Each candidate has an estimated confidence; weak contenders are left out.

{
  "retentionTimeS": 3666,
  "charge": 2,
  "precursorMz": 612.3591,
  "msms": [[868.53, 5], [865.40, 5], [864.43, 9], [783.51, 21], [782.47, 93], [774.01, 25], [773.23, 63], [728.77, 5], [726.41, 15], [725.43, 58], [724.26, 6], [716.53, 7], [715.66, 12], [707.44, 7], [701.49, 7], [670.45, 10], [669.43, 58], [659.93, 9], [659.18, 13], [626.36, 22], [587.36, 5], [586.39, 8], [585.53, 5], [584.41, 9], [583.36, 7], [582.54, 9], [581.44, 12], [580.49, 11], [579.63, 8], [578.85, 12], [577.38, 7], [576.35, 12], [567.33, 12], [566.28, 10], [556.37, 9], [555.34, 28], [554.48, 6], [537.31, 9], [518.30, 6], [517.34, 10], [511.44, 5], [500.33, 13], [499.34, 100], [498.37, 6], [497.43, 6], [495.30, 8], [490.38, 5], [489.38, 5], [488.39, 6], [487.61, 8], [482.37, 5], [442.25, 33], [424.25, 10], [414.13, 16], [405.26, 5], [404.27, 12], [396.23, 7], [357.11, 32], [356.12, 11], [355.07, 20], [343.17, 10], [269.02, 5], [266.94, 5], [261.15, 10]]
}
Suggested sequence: DLGGVLAVPNIR (99%)
Calculated monoisotopic mass: 1222.7034 Da | Bond coverage: 5 of 11 | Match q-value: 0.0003 | Source protein: Prolyl endopeptidase (TCDM_05965, V5BM62) | Observed mass: 1222.704 Da | Order not shown by the fragments: D1-G4, P9-R12
Fragment assignments: y4 (499.34); y7 (782.47); y6 (669.43); b8 (725.43); b5 (442.25); b6 (555.34); b7 (626.36); y7 isotope (783.51); b8 isotope (726.41); y4 isotope (500.33); b4 (343.17); y6 isotope (670.45); b5-H2O (424.25); b6 isotope (556.37); b6-H2O (537.31); b8-H2O (707.44); y4-NH3 (482.37)

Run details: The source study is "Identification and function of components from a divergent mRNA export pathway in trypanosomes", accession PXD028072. Sample origin: Trypanosoma cruzi Dm28c. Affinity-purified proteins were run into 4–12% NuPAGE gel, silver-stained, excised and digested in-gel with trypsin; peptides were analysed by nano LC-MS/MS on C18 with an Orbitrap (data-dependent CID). Proteolysis was carried out with trypsin. The data come from LTQ Orbitrap XL ETD. Low-resolution MS/MS; allow 0.5 m/z on fragment masses.